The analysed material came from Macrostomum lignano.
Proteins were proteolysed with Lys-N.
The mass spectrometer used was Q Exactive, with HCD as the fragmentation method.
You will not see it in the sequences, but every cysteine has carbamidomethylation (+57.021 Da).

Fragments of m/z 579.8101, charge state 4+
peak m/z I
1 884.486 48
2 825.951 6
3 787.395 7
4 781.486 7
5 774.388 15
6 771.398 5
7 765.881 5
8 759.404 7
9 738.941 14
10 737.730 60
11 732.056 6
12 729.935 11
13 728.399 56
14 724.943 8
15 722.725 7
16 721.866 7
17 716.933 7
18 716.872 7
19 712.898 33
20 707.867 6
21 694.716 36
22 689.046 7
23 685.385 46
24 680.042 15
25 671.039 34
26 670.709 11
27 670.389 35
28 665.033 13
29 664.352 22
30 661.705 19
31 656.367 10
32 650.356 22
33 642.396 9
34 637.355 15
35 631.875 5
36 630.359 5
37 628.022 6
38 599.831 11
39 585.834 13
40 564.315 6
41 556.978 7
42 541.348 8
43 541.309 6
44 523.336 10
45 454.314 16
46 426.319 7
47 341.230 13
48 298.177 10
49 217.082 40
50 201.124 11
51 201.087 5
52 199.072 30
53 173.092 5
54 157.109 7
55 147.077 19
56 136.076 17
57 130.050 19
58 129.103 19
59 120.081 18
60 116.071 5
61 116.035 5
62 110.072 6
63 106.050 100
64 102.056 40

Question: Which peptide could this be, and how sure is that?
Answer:
#1 RLAISEVDLGRVDSRLETAES (prob. 99%)

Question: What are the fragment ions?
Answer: 102.06 (imm E); 106.05 (y1); 173.09 (internal TA); 201.09 (internal AE); 201.12 (internal IS); 217.08 (y2-H2O); 341.23 (b3); 426.32 (a4); 454.31 (b4); 523.34 (b5-H2O); 541.35 (b5); 637.36 (b17+++); 642.40 (a6); 670.39 (b6); 671.04 (b18+++); 694.72 (b19+++); 707.87 (y13-H2O++); 712.90 (b13++); 716.87 (y13++); 737.73 (b20+++); 765.88 (y14-NH3++); 774.39 (y14++); 787.40 (y7-H2O); 825.95 (b15-NH3++); 884.49 (b8)

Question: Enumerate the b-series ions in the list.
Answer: b3, b4, b5, b6, b8, b13, b17, b18, b19 and b20.

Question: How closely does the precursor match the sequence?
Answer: The error is +1.4 ppm relative to the theoretical m/z of 579.8093.